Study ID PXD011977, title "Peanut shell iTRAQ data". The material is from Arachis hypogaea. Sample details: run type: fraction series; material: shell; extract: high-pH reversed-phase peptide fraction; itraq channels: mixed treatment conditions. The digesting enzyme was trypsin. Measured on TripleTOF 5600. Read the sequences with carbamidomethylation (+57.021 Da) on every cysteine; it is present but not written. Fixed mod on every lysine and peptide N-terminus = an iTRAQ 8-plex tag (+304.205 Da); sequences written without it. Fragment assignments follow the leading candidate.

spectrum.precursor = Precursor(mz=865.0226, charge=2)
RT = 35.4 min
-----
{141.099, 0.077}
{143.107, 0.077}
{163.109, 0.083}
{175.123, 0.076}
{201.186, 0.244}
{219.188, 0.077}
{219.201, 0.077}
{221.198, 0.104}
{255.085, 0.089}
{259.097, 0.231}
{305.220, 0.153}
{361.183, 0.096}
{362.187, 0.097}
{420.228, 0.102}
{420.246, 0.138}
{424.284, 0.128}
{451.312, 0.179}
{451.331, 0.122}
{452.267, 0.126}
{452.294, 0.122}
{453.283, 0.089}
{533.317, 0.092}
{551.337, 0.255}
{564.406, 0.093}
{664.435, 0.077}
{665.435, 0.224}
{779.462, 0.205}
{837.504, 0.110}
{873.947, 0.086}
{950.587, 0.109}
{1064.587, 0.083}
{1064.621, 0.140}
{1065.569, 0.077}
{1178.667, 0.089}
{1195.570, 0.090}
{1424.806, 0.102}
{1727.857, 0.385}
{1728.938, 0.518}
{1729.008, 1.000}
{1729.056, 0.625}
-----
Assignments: 424.284 = a1, 451.312 = y1, 533.317 = y7^2+, 564.406 = y2, 664.435 = b3, 779.462 = b4, 837.504 = y5, 950.587 = y6, 1064.587 = b7
Interpretation: FVIDIGN(deam)TLK [95%]
Formula: C66[13C]14H133N17[15N]2O22
Mass error: +1.4 ppm
Matched intensity: 16%
Cleavages seen: 6 of 9
Residues whose order the peaks leave open: F1-I3, G6-N7